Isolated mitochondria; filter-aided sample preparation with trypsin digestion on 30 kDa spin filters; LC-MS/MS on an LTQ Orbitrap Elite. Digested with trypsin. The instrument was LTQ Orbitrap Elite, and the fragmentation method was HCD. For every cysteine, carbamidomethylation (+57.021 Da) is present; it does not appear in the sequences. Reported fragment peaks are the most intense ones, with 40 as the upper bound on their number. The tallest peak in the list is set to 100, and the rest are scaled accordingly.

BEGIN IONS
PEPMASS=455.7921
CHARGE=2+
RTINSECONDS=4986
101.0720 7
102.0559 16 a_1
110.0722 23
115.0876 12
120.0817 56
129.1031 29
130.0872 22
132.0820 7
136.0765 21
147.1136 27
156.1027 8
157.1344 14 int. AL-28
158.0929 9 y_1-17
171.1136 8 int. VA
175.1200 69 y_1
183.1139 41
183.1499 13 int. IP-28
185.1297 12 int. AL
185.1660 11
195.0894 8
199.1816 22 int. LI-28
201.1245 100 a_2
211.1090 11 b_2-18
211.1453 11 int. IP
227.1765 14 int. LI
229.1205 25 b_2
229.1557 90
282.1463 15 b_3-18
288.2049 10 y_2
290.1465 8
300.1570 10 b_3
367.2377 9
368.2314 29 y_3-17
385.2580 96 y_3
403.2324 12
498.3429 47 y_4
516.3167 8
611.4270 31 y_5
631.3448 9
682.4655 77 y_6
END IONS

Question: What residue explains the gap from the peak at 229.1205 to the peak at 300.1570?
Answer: The gap equals 71.0365 and corresponds to alanine (A), which has a residue mass of 71.0371.

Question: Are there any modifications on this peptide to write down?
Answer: No, none to report.

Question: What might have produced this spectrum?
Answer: EVALIPLR (secure)

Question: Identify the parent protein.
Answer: Uncharacterized protein (CAALFM_C203450WA, A0A1D8PGU5), residues 165 to 172.

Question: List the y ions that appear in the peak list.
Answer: y1, y2, y3, y4, y5 and y6.

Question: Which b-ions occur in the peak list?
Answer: b2 and b3.